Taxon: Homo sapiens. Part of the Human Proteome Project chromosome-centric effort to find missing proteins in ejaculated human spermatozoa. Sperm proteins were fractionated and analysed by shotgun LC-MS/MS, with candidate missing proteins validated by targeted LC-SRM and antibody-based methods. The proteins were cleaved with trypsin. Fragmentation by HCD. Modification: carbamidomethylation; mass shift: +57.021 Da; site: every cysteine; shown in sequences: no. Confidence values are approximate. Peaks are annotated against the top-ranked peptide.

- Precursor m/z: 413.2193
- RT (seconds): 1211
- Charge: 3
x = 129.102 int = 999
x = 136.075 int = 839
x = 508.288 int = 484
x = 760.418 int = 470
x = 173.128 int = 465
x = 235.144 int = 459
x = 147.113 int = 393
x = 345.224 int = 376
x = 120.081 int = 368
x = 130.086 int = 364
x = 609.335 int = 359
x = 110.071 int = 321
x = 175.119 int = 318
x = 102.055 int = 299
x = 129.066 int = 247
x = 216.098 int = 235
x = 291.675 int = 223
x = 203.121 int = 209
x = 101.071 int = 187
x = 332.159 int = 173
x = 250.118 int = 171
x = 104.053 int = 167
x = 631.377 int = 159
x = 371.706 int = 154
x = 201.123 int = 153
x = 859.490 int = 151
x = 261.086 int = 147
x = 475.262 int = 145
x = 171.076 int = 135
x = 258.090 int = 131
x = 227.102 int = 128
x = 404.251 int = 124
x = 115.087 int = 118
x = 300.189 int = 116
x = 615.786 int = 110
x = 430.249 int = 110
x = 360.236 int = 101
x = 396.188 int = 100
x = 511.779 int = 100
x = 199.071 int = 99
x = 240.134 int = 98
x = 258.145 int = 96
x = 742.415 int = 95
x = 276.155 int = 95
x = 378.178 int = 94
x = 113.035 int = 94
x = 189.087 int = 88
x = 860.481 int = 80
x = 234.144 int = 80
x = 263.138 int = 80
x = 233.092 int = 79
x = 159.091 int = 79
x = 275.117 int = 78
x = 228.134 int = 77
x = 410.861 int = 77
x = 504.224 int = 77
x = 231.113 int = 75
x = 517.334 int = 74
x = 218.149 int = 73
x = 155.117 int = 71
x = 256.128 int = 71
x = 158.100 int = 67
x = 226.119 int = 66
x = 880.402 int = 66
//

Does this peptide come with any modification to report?
None.

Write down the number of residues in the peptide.
10 residues long.

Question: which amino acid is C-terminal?
Lysine, i.e. K.

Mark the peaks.
147.11 y1 +K; 276.16 y2 +E; 404.25 y3 +K; 517.33 y4 +L; 631.38 y5 +N; 760.42 y6 +E; 859.49 y7 +V; 430.25 y7^2; 511.78 y8^2 +Y; 216.10 b2 +TN; 129.10 y1-18; 130.09 y1-17; 258.15 y2-18; 742.42 y6-18; 371.71 y6-18^2; 199.07 b2-17; 102.06 immonium E; 136.08 immonium Y

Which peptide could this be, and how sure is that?
TNYVENLKEK (confidence 0.99)